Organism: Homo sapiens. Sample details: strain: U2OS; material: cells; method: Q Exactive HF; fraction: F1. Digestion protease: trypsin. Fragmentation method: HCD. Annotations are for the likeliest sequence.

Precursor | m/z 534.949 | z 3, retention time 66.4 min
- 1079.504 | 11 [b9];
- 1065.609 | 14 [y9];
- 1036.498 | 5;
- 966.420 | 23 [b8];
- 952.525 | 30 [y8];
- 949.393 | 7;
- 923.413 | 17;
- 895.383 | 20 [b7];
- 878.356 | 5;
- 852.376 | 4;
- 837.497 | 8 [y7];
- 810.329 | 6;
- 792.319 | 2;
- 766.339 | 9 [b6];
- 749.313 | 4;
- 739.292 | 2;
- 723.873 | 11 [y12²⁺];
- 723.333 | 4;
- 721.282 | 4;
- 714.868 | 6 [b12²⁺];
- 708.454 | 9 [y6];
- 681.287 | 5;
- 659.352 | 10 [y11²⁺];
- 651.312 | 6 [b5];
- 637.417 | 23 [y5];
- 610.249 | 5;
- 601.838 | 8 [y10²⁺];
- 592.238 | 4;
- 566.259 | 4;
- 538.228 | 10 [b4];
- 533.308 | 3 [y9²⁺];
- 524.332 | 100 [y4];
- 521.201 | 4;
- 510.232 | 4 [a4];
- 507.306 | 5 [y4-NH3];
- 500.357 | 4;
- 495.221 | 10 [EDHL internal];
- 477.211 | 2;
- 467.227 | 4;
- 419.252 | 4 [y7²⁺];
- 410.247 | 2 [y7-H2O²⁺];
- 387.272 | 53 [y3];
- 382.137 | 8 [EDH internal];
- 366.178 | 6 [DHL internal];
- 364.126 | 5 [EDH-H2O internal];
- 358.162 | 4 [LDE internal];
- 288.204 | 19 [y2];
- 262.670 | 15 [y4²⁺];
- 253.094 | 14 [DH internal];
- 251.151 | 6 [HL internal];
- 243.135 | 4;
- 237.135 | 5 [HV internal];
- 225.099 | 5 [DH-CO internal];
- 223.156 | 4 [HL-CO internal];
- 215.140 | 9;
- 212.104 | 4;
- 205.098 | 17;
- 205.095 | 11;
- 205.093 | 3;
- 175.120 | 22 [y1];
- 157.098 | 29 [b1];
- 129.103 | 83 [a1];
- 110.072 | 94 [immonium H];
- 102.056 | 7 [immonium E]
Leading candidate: [Carbamyl]-IEDHLDEAIHVLR
Reliability: very high
Mods: carbamylation on the N-terminus
Intensity explained: 83%
Bonds covered: 12 of 12
Taxon: Homo sapiens
Neutral mass: 1601.825 Da